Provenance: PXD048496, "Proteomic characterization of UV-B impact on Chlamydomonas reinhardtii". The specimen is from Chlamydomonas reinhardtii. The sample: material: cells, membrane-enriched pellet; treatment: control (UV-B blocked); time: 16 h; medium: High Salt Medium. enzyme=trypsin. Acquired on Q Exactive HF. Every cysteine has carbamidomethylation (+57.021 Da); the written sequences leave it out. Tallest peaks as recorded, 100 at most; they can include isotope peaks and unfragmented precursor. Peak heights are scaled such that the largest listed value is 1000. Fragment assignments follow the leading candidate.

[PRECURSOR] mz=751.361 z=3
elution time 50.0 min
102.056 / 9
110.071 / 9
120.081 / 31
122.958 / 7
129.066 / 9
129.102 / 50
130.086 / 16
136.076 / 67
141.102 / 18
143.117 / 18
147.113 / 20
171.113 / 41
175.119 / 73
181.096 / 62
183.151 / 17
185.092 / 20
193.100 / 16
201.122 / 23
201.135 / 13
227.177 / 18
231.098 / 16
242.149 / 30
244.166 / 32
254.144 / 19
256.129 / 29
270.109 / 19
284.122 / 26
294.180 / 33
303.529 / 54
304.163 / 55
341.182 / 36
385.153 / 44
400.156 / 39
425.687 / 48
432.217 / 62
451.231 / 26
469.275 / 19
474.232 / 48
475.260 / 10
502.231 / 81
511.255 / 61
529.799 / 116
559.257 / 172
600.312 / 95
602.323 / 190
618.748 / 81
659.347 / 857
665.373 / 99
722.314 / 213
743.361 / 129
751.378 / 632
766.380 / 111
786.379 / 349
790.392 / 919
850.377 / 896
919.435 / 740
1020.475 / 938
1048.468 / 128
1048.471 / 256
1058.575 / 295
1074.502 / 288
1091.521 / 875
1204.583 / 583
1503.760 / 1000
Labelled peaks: 175.119 y1, 304.163 y2, 432.217 y3, 602.323 y5, 659.347 y6, 790.392 y7, 919.435 y8, 1020.475 y9, 1091.521 y10, 1204.583 y11, 502.231 b5, 559.257 b6, 722.314 b7, 850.377 b8, 1048.471 b10, 1074.502 y10-NH3, 181.096 b2-CH4SO, 385.153 b4-H2O, 786.379 b8-CH4SO, 143.117 AV-CO internal, 171.113 AV internal, 185.092 PS internal, 231.098 TE internal, 242.149 LQ internal, 256.129 PSA internal, 102.056 imm(E), 136.076 imm(Y)
Matches:
1. M[Oxidation]PSAVGYQPTLATEMGGLQER, probability 0.99
Chemical formula: C95H154N26O33S2; Calculated monoisotopic mass: 2251.0613 Da